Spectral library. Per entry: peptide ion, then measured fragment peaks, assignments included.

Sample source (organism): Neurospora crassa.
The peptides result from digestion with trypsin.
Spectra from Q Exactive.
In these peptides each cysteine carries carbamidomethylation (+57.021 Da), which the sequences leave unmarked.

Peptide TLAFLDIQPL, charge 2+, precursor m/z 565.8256
101.072  9 immonium Q
110.072  4
120.081  21 immonium F
129.103  5
130.087  2
132.102  5 y1
133.061  2
136.076  4
143.118  3
147.113  3
155.082  3
157.076  3
173.129  2
175.087  2
175.119  7
181.097  2
183.150  4
184.074  18
185.071  3
185.166  8
187.145  35 a2
191.119  6 internal AF-28
197.129  3 b2-18
201.124  7 internal LD-28
209.092  4
212.103  2
213.160  5
215.140  20 b2
219.114  11 internal AF
229.119  5 internal LD
229.155  100 y2
233.166  5 internal FL-28
242.151  3 internal IQ
261.160  3 internal FL
268.167  5 b3-18
286.177  18 b3
300.157  2
304.145  4
312.157  2
332.198  5 internal LAF
339.203  4 y3-18
344.198  2
354.239  2
357.178  2 internal DIQ
359.204  3
376.188  13 internal FLD
405.252  4 a4
415.235  4 b4-18
425.242  2
433.246  5 b4
447.225  14 internal AFLD
514.288  2
515.292  2
530.258  2
532.319  2
546.328  2 b5
548.275  2
560.313  2
633.369  2
642.820  4
643.334  5
661.357  5 b6
742.394  3
780.442  3
Reliability: 99%

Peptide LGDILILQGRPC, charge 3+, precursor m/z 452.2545
101.071  7 immonium Q
110.072  11
115.087  8
120.081  74
129.103  74
130.066  7
131.118  8
136.076  32
143.119  51 a2
144.102  9
145.061  6
158.092  6
159.092  30
161.129  8
170.061  8
171.112  18 b2
172.108  6
175.119  33
179.049  6 y1
184.075  22
185.166  6
197.104  9
199.181  34
201.123  20
205.099  5
214.130  8
227.103  6
227.176  49
229.119  10
232.141  11
276.102  61 y2
276.155  27
278.095  6
286.140  100 b3
302.220  6
325.161  6
353.216  8
354.203  29
356.145  21
362.180  7
371.230  39 a4
379.210  59
389.239  22
399.226  55 b4
432.206  6 y3
448.258  7
467.288  20
469.228  9
478.280  38
484.315  28 a5
489.225  78 y4
512.307  29 b5
591.368  6
597.318  6
599.273  8
600.257  48 y5-17
617.285  79 y5
682.350  6
720.399  19
730.366  49 y6
767.430  8
843.446  8 y7
946.507  33
995.608  6
Reliability: 99%

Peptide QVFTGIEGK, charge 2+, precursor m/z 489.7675
101.072  4 a1
102.055  3 immonium E
119.828  2
120.081  100 immonium F
129.103  44 y1-18
130.087  13 y1-17
138.092  7
139.804  2
141.103  7
143.118  10 internal GI-28
144.102  2
147.113  18 y1
155.118  7
169.098  4
169.134  9
171.114  8 internal GI
175.120  2
176.107  7
182.129  53
182.145  2
183.113  51
183.130  4
186.125  13 y2-18
187.108  2 y2-17
197.129  4
200.140  34 a2
204.135  40 y2
210.124  20 b2-18
221.129  11 internal FT-28
228.135  3 b2
231.114  7 internal FT-18
249.124  8 internal FT
272.161  7 internal TGI
288.135  10 internal FTG-18
306.146  7 internal FTG
315.167  37 y3-18
333.177  21 y3
345.214  7
357.194  2 b3-18
358.178  2 b3-17
391.235  8
401.200  6
419.230  3 internal FTGI
440.227  2
441.215  3
446.261  8 y4
480.763  2 parent-18^2
481.266  3 parent-18^2 M+1
503.283  36 y5
515.197  2
515.263  15 b5-18
516.260  3
530.260  2
556.313  4
598.276  2
600.346  3
604.332  24 y6
628.345  9 b6-18
751.399  14 y7
757.383  3 b7-18
836.511  2
883.561  2
916.409  2
955.529  3
Reliability: 99%